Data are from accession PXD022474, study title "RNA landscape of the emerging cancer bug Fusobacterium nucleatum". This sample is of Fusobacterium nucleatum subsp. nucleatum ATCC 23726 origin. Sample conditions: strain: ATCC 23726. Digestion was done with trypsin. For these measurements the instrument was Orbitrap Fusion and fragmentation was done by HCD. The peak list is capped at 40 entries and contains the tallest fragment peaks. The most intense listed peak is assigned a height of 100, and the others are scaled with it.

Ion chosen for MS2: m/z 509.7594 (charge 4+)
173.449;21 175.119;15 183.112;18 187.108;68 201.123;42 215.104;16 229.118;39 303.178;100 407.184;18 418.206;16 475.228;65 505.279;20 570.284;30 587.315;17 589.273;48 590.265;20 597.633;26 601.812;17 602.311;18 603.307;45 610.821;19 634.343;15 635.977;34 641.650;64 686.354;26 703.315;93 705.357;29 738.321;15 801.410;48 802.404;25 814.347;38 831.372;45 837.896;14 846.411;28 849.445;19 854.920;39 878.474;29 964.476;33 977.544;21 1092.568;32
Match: IDVTSRLEYKQNNGDAGR (prob. 99%)
PTMs: none
Molecular formula: C84H138N28O31
Bonds covered: 10 of 17
Species: Fusobacterium nucleatum
Precursor neutral mass: 2035.008 Da
Interpreted peaks:
- y(1), 175.119
- y(3), 303.178
- y(4), 418.206
- y(5), 475.228
- y(6), 589.273
- y(7), 703.315
- y(8), 831.372
- y(15)++, 854.920
- y(15)+++, 570.284
- y(16)+++, 603.307
- y(17)+++, 641.650
- b(2), 229.118
- y(8)-NH3, 814.347
- y(8)-H2O++, 407.184
- y(15)-NH3++, 846.411
- a(2), 201.123
- int. DV-CO, 187.108
- int. DV, 215.104